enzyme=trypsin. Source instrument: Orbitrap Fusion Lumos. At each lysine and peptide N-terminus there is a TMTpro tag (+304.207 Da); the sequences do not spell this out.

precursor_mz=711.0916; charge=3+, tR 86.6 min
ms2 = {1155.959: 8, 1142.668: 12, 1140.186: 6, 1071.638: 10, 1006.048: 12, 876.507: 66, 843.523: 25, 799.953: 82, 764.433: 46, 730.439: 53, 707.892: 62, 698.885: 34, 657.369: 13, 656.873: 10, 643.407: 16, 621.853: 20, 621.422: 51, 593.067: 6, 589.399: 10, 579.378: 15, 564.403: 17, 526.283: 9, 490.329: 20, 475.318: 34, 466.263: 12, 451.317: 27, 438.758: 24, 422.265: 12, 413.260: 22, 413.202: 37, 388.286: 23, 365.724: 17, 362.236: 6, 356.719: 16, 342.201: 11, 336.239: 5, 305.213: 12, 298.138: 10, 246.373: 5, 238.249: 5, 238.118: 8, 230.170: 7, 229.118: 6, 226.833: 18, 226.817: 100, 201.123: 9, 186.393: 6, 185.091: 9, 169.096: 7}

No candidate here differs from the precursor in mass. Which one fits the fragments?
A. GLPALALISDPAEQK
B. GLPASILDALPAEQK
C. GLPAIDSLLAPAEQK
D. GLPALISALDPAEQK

Pick B, GLPASILDALPAEQK. Totals of matched b and y ions: 7 for A, 11 for B, 8 for C and 7 for D.

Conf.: 99%
Peak identities: 298.138 is int PAE; 305.213 is whole tag; 342.201 is int ILD; 362.236 is b1; 438.758 is y5++; 451.317 is y1; 475.318 is b2; 579.378 is y2; 643.407 is b4; 730.439 is b5; 843.523 is b6; 876.507 is y5; 1071.638 is b8; 1142.668 is b9